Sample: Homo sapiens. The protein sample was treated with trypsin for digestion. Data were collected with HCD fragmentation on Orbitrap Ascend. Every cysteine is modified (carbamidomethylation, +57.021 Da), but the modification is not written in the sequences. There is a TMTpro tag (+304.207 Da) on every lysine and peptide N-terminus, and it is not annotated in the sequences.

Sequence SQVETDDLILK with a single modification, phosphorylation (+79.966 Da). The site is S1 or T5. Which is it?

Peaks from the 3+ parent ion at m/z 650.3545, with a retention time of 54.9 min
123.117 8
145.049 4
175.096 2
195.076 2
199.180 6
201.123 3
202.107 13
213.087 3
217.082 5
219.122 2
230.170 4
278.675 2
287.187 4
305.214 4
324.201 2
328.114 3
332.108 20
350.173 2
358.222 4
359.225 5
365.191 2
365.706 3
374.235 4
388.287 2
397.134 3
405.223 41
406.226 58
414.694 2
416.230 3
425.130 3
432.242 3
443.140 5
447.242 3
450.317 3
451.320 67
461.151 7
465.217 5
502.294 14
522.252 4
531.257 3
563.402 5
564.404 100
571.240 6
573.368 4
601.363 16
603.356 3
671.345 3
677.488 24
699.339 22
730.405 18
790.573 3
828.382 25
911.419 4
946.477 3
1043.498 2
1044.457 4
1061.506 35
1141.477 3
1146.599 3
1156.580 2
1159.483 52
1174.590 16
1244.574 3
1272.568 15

S1 bears the modification, and the peptide is S(ph)QVETDDLILK. b3+ at 699.339 and b4+ at 828.382 can be matched with the modification on S1, but not with it on T5.

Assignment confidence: 99%
Peak labels:
217.082	int TD
305.214	tag ion
332.108	int TDD
451.320	y1+
461.151	int ETDD
502.294	b2-H3PO4+
564.404	y2+
601.363	b3-H3PO4+
671.345	a3+
677.488	y3+
699.339	b3+
730.405	b4-H3PO4+
790.573	y4+
828.382	b4+
911.419	b5-H2O+
946.477	b6-H3PO4+
1044.457	b6+
1061.506	b7-H3PO4+
1141.477	b7-H2O+
1159.483	b7+
1174.590	b8-H3PO4+
1244.574	a8+
1272.568	b8+